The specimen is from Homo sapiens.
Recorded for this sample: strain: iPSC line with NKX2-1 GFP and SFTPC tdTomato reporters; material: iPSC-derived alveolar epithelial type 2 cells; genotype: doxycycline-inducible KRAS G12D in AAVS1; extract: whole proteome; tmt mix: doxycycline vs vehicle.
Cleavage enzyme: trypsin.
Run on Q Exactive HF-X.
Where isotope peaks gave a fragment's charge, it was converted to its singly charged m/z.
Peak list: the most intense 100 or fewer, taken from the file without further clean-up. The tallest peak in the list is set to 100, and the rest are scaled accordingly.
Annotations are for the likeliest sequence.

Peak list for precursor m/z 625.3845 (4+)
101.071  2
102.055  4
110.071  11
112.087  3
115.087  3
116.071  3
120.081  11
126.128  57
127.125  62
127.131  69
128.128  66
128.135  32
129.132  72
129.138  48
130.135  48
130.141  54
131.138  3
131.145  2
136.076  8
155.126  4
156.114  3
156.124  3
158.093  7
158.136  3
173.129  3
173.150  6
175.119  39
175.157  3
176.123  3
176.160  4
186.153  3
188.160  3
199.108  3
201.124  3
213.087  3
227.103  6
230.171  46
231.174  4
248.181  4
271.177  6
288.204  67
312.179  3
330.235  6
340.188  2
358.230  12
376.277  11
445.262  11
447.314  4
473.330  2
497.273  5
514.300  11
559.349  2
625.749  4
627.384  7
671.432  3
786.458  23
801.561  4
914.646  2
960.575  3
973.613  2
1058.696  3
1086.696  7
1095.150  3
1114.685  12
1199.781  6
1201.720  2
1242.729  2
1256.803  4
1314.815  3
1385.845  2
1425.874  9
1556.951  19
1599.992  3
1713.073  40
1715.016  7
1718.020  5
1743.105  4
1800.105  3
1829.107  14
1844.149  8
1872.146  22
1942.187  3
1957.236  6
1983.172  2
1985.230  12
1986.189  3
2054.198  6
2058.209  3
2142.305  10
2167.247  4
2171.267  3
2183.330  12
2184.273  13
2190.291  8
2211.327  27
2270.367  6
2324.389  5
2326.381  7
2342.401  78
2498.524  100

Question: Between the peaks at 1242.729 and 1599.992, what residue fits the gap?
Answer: gap=357.263; residue=lysine (K) with a TMT 6/10/11-plex tag; residue mass=357.258

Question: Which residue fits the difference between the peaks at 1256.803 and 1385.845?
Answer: It works out to 129.042, which fits glutamate (E) (residue mass 129.043).

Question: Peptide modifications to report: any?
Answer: Yes, specifically a TMT 6/10/11-plex tag on the N-terminus, a TMT 6/10/11-plex tag on K7 and a TMT 6/10/11-plex tag on K9.

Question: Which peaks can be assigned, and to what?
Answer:
175.119 → y1+
288.204 → y2+
514.300 → y4+
627.384 → y5+
1242.729 → y8+
1599.992 → y9+
1713.073 → y10+
358.230 → b1+
445.262 → b2+
671.432 → b4+
786.458 → b5+
1256.803 → b7+
1385.845 → b8+
1743.105 → b9+
1872.146 → b10+
1985.230 → b11+
2211.327 → b13+
158.093 → y1-NH3+
271.177 → y2-NH3+
497.273 → y4-NH3+
330.235 → a1+
1844.149 → a10+
1957.236 → a11+
2183.330 → a13+
2498.524 → precursor+
340.188 → int(EIP)
973.613 → int(K(+229.16)EK(+229.16)E)
101.071 → imm. Q
102.055 → imm. E
112.087 → imm. R-NH3
230.171 → tag ion
126.128 → reporter
127.125 → reporter
127.131 → reporter
128.128 → reporter
128.135 → reporter
129.132 → reporter
129.138 → reporter
130.135 → reporter
130.141 → reporter
131.138 → reporter
131.145 → reporter
176.123 → y1+ iso1
231.174 → tag ion iso1

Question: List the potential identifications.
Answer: (+229.16)-QSIIDLK(+229.16)EK(+229.16)EIPELR
Match confidence: firm, 99%

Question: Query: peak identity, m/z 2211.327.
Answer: At m/z 2211.327: b13+, corresponding to the first 13 residues (QSIIDLKEKEIPE), charge 1+.